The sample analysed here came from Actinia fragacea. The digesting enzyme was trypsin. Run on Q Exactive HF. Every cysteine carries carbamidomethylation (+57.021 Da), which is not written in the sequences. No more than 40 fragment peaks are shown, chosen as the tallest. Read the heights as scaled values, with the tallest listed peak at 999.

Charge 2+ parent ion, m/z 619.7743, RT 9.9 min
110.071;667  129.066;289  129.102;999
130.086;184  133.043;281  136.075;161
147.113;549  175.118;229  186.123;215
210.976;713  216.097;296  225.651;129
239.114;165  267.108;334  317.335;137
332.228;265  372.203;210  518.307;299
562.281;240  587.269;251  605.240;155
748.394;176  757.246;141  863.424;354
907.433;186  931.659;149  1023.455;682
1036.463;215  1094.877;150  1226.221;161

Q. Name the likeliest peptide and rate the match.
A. {"TNCDTEWGKK": 0.99}

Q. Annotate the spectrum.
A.
ion	m/z
y1	147.113
y3	332.228
y4	518.307
y6	748.394
y7	863.424
y8	1023.455
b2	216.097
y1-H2O	129.102
y1-NH3	130.086
internal WGK	372.203
immonium C(cam)	133.043

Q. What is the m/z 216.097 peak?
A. That's b2 at m/z 216.097, in other words the first 2 residues (TN), charge 1+.